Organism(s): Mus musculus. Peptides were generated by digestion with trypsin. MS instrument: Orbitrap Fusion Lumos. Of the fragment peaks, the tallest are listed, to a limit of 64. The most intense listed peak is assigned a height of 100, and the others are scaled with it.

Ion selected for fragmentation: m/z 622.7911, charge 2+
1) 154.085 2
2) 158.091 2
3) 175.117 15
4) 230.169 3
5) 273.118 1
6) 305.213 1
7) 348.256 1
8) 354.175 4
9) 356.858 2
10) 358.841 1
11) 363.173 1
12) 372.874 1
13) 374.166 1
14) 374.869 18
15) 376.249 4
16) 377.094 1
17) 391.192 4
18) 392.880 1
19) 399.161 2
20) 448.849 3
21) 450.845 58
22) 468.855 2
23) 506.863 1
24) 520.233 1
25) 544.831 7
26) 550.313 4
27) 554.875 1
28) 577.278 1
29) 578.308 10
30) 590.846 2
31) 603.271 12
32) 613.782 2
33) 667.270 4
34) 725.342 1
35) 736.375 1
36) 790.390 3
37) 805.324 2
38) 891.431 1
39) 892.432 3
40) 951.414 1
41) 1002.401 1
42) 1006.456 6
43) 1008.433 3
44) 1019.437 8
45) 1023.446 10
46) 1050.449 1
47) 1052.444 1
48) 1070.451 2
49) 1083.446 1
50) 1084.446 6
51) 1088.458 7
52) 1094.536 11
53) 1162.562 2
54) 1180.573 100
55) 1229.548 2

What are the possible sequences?
#1 [+304.2071]-ASDM[+15.9949]ETDR (0.99)

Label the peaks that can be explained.
158.091 (y1-NH3), 175.117 (y1), 273.118 (y2-NH3), 305.213 (tag ion), 348.256 (a1), 374.166 (y3-NH3), 376.249 (b1), 391.192 (y3), 520.233 (y4), 550.313 (a3), 578.308 (b3), 603.271 (y5-CH4SO), 613.782 (p-H2O 2+), 667.270 (y5), 725.342 (b4), 790.390 (b5-CH4SO), 805.324 (y7-CH4SO), 891.431 (b6-CH4SO), 1006.456 (b7-CH4SO), 1052.444 (b7-H2O), 1070.451 (b7)

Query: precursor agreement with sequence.
The error is +0.1 ppm, given a calculated m/z of 622.7910.